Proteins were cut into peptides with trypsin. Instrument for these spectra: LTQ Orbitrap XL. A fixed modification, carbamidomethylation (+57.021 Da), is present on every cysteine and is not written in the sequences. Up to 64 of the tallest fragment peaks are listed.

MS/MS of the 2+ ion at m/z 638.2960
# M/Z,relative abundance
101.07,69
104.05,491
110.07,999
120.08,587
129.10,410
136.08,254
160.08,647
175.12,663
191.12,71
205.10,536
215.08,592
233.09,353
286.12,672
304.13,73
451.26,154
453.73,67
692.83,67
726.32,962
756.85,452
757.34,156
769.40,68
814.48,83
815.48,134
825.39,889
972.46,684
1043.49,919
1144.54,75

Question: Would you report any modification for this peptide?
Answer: No modifications to list.

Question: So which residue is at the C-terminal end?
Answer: R = arginine.

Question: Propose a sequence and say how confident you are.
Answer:
1. MTAFVCDYLR - high

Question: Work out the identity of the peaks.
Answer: y(5) (726.32), y(8) (1043.49), y(6) (825.39), y(7) (972.46), b(3)-18 (286.12), y(1) (175.12), b(2)-18 (215.08), Imm-F (120.08), a(2) (205.10), Imm-M (104.05), b(2) (233.09), Imm-Y (136.08), y(3) (451.26), y(9) (1144.54), b(3) (304.13)

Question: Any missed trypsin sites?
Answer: Missed sites: 0.

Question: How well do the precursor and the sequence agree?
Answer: Compared with the calculated m/z (638.2967), the error amounts to -1.0 ppm.

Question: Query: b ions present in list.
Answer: b2 and b3.